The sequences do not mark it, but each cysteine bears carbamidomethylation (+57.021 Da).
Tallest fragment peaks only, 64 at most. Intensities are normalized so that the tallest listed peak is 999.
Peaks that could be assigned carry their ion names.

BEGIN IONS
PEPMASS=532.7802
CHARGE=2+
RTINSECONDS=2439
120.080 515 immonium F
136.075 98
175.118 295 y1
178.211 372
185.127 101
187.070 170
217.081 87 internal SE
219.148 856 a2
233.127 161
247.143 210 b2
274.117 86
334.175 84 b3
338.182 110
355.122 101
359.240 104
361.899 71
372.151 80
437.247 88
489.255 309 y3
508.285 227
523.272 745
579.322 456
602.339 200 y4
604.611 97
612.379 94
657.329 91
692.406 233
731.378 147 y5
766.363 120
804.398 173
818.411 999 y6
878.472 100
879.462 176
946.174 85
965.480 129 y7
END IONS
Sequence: VFSEIWQR
Match confidence: 99%
Calculated mass: 1063.5451 Da; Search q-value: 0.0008; Source protein: Integral membrane protein (MSMEI_6485, I7GG15); Species: Mycolicibacterium smegmatis; Measured neutral mass: 1063.546 Da; Order not fixed by the main ion series: W6-Q7

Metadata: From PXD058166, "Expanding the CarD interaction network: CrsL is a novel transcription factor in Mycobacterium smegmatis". The biological material was derived from Mycolicibacterium smegmatis. Sample details: material: cells; genotype: wild type (untagged); time: stationary phase (24 h); medium: Middlebrook 7H9 with 0.2% glycerol and 0.05% Tween 80; extract: anti-FLAG immunoprecipitation eluate. Enzyme: trypsin. Precursors were fragmented using HCD; instrument: Orbitrap Fusion Lumos.